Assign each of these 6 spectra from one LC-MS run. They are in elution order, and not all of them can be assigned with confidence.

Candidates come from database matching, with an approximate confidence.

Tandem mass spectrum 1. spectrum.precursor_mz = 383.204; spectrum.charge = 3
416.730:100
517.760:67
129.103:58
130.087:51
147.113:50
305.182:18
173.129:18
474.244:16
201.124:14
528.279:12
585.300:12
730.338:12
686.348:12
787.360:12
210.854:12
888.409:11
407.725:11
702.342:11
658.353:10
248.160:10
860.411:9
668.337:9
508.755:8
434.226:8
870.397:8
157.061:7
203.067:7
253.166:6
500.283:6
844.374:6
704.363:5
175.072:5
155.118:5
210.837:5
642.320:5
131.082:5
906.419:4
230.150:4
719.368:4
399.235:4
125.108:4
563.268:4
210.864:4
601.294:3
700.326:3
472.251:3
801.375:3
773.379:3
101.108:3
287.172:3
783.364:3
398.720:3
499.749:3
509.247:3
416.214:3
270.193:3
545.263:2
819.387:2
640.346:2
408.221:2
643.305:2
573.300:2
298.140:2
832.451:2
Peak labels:
101.108 imm. K
129.103 y1-H2O
130.087 y1-NH3
147.113 y1
201.124 y2-NH3
253.166 b2-NH3
270.193 b2
287.172 y3-H2O
305.182 y3
416.214 y4-H2O
434.226 y4
508.755 y9-H2O 2+
509.247 y9-NH3 2+
517.760 y9 2+
Call: LRLDDTESAK, probability 90%
Measured neutral mass: 1146.590 Da | Order taken from the database: L3-T6, S8-A9

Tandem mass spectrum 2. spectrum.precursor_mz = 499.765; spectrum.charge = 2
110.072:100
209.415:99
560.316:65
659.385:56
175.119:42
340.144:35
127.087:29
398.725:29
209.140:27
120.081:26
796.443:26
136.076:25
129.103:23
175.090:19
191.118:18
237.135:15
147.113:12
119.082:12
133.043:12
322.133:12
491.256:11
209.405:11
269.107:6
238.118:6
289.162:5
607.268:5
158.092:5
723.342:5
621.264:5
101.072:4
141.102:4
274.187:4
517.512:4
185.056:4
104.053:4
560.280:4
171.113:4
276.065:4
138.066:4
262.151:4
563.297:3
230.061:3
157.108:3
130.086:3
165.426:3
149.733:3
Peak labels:
101.072 imm. Q
104.053 imm. M
110.072 imm. H
157.108 y1-H2O
158.092 y1-NH3
171.113 int(GL)
175.090 a2
175.119 y1
209.140 int(HV-CO)
237.135 int(HV)
269.107 int(MH)
322.133 b3-H2O
340.144 b3
398.725 y7 2+
491.256 prec-NH3 2+
560.316 y5
659.385 y6
796.443 y7
Call: AMHVSQGLR, probability 75%
Measured neutral mass: 997.515 Da

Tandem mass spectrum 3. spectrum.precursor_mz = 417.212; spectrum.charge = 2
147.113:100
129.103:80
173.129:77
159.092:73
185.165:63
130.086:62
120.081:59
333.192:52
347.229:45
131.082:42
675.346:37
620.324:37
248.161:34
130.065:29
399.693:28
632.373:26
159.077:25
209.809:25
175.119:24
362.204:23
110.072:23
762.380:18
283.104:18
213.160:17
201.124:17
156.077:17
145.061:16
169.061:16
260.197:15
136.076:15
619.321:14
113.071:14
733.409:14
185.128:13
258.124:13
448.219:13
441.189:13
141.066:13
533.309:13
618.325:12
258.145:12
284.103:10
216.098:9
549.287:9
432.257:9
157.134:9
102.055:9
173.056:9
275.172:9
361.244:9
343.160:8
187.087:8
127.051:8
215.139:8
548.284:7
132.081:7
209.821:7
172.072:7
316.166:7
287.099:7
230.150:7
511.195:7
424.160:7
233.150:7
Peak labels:
129.103 y1-H2O
130.086 y1-NH3
145.061 a2
147.113 y1
159.092 imm. W
173.056 b2
230.150 y2-H2O
248.161 y2
287.099 b3
361.244 y3
Call: DGNWITK, probability 45%
Measured neutral mass: 832.409 Da

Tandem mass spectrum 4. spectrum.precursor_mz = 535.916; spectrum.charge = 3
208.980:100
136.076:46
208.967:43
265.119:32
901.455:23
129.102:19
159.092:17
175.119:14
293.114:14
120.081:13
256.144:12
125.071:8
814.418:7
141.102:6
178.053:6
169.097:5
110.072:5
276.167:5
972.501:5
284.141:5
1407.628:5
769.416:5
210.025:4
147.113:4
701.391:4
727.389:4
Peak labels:
110.072 imm. H
136.076 imm. Y
159.092 imm. W
175.119 y1
256.144 int(PW-CO)
265.119 a2
276.167 y2
284.141 int(PW)
293.114 b2
727.389 y7
814.418 y8
901.455 y9
Call: YEEPWSSGASHVTR, probability 90%
Measured neutral mass: 1604.726 Da | Order taken from the database: Y1-E2, E3-W5, G8-V12

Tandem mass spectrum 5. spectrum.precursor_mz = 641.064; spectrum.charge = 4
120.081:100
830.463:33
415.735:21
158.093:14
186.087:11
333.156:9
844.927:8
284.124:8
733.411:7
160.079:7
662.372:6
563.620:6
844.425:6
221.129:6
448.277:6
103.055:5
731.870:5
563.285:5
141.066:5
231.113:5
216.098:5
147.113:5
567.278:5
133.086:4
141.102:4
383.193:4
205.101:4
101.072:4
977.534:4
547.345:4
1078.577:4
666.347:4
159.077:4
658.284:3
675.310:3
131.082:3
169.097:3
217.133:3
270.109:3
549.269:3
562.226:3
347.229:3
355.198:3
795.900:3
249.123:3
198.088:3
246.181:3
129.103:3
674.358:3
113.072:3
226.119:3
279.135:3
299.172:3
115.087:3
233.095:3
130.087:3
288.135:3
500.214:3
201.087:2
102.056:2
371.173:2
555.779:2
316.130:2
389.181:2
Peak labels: nothing assigned
Call: unassigned
Measured neutral mass: 2560.227 Da

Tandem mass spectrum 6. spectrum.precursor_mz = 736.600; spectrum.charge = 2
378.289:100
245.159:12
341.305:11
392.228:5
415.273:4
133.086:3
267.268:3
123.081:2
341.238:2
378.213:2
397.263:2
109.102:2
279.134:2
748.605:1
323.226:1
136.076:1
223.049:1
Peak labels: nothing assigned
Call: no peptide assigned
Measured neutral mass: 1471.185 Da

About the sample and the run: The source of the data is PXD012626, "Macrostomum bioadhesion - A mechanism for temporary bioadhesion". Organism: Macrostomum lignano. The enzyme used for digestion was trypsin. Mass spectrometer Q Exactive, fragmentation HCD.